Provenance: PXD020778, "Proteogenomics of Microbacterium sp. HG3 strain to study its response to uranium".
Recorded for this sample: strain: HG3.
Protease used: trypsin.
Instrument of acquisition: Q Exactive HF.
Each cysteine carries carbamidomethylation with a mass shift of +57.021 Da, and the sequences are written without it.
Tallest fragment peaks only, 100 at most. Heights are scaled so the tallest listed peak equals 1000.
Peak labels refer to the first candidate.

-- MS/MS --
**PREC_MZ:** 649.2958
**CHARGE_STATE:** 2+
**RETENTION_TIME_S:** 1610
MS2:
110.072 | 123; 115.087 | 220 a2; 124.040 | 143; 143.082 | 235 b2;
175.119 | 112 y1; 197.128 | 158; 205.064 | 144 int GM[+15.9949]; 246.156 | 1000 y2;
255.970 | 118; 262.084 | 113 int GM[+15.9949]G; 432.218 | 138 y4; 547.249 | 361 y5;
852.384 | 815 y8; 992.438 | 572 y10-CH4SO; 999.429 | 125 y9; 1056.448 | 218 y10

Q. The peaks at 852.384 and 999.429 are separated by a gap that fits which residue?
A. The separation is 147.045, consistent with methionine (M) with oxidation at residue mass 147.035.

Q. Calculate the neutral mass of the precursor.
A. Using (m/z − 1.00728) × 2, the mass is 1296.577 Da.

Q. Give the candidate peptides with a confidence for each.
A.
#1 AAVGM[+15.9949]GFTDADAR - almost certain, 99%

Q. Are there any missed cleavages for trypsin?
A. Zero.

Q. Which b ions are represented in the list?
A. b2.

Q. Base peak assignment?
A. The signal at m/z 246.156 is annotated y2: the last 2 residues (AR), charge 1+.

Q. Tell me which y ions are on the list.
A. y1, y2, y4, y5, y8, y9 and y10.